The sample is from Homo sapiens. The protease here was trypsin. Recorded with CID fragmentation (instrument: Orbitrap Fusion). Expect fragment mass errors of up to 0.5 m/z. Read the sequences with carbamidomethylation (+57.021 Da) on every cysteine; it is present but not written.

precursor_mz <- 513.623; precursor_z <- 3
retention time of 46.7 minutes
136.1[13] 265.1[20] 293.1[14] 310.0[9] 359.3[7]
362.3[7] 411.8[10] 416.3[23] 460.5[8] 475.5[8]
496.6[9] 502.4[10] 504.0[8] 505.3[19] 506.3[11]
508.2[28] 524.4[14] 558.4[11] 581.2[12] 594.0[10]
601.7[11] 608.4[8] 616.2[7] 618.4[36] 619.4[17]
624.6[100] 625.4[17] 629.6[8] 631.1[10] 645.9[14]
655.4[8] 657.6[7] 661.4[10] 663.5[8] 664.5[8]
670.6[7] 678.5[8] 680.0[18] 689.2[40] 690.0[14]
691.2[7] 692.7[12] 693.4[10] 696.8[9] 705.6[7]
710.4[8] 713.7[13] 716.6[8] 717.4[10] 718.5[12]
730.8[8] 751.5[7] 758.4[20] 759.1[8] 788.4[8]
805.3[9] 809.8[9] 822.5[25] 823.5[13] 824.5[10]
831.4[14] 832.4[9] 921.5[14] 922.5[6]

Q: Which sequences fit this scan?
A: LTAHLSQAVLTEQK (99%)

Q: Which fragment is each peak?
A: y4 505.3 | y5 618.4 | y6 717.4 | y6²⁺ 359.3 | y7 788.4 | y9²⁺ 502.4 | y13²⁺ 713.7 | b7 751.5 | b8 822.5 | b8²⁺ 411.8 | b9 921.5 | b13²⁺ 696.8 | y5 13C 619.4 | b8 13C 823.5 | b9 13C 922.5

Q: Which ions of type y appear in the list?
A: y4, y5, y6, y7, y9 and y13.